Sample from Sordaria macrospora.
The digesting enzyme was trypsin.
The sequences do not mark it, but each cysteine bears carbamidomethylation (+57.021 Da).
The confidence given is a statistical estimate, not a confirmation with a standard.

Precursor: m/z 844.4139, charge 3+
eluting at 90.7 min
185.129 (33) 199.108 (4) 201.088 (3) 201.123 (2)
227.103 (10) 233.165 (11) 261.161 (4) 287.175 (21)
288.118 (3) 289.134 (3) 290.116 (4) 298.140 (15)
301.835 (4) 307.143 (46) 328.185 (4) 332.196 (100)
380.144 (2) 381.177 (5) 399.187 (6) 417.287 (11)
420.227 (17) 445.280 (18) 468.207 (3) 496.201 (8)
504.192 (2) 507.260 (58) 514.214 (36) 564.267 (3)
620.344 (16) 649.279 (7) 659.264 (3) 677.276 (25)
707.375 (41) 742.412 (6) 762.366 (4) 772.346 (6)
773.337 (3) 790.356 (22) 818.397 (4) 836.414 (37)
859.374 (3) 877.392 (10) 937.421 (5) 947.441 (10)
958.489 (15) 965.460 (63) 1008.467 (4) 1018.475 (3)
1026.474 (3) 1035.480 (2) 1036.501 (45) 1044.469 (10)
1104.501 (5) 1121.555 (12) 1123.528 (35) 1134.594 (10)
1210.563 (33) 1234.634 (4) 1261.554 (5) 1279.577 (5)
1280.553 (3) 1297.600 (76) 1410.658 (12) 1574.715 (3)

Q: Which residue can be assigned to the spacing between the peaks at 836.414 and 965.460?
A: The step is 129.046; glutamate (E) has residue mass 129.043 and matches it.

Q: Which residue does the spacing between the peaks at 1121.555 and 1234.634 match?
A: The step is 113.079; leucine or isoleucine (L/I) has residue mass 113.084 and matches it.

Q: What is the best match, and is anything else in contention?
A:
#1 ALFLPEATDYISSSAEESLSLCK | 0.99

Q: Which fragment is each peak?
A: 332.20 (b3), 1297.60 (y12), 965.46 (y8), 507.26 (y4), 307.14 (y2), 1036.50 (y9), 707.38 (y6), 836.41 (y7), 514.21 (internal PEATD), 1123.53 (y10), 185.13 (b2), 1210.56 (y11), 677.28 (internal PEATDY), 445.28 (b4), 420.23 (y3), 620.34 (y5), 958.49 (b9), 298.14 (internal PEA), 1121.56 (b10), 233.17 (internal LF-28), 417.29 (a4), 227.10 (internal PE), 947.44 (y8-18), 399.19 (internal PEAT), 742.41 (b7), 1279.58 (y12-18), 261.16 (internal LF), 199.11 (internal PE-28), 1234.63 (b11), 290.12 (y2-17), 289.13 (y2-18), 201.09 (internal EA), 288.12 (internal ATD), 380.14 (internal TDY), 201.12 (internal IS)